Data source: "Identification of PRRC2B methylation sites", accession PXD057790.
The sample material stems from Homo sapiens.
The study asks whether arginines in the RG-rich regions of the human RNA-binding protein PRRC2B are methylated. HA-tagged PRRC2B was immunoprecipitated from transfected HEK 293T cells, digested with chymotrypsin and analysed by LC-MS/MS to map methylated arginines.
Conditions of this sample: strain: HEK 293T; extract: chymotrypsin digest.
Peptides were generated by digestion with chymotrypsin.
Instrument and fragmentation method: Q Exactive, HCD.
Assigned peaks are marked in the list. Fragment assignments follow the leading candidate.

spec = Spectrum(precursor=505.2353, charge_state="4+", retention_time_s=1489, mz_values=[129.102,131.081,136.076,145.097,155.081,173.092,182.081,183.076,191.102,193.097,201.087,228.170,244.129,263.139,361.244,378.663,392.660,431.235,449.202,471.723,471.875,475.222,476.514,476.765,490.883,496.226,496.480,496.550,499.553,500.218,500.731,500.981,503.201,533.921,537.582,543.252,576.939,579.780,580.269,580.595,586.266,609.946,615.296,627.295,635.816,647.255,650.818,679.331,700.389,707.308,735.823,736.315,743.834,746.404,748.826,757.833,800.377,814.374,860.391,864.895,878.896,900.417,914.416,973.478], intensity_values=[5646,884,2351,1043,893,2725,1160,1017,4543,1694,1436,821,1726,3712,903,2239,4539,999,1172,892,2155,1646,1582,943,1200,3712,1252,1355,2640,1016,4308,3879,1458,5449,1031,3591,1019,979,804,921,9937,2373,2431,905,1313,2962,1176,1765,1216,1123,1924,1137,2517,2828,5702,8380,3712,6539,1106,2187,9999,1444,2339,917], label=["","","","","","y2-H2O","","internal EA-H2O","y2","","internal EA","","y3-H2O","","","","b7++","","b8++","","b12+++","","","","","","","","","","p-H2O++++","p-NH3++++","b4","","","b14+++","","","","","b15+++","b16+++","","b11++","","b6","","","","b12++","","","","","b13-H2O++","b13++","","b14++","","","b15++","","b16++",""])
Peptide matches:
1. RC[+57.0215]GESGHLAREC[+57.0215]TIEATA (0.99)
Mods: carbamidomethylation on C2 and carbamidomethylation on C12
Elemental formula: C79H132N28O30S2
Explained intensity: 53%
Bond coverage: 10 of 17
Protein: CCHC-type zinc finger nucleic acid binding protein (CNBP, P62633)
Residues: 160-177
Taxon: Homo sapiens
Neutral mass: 2016.912 Da